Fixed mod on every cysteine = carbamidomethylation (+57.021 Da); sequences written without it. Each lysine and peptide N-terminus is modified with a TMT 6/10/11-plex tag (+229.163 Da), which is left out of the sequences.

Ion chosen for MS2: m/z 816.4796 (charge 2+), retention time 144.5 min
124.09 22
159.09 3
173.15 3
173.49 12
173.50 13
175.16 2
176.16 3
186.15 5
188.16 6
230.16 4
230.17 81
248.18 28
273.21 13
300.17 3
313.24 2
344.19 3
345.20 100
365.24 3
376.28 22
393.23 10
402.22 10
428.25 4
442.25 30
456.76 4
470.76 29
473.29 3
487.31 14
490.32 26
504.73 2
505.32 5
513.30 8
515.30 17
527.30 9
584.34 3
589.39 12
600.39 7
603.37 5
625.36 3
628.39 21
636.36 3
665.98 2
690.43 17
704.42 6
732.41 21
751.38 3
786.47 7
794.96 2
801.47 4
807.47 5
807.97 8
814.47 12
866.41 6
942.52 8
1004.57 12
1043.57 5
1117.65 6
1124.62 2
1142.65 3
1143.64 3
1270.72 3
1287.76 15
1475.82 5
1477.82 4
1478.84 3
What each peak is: {"b1": 345.20, "whole tag": 230.17, "y2": 490.32, "y1": 376.28, "b4": 628.39, "b3": 515.30, "y4": 690.43, "y9": 1287.76, "a3": 487.31, "y6": 1004.57, "y3": 589.39, "b5": 814.47, "b2": 402.22, "p-NH3++": 807.97, "b6": 942.52, "a4": 600.39, "a5": 786.47, "y7": 1117.65, "b7": 1043.57, "p-H2O++": 807.47, "y5-NH3": 801.47, "internal-LW": 300.17, "y2-NH3": 473.29, "immonium W": 159.09, "y9-NH3": 1270.72, "b8 13C": 1143.64, "b8": 1142.65, "b8-H2O": 1124.62}
Best match: N(+0.98)GILWQTVNK (prob. 0.99)
Mass error: -0.1 ppm; Observed mass: 1630.945 Da

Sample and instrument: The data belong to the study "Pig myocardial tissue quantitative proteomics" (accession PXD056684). Taxon: Sus scrofa domesticus. Experimental condition: strain: Large White; material: myocardial tissue. The proteins were cleaved with trypsin. Fragmentation by HCD; spectra measured on Orbitrap Fusion.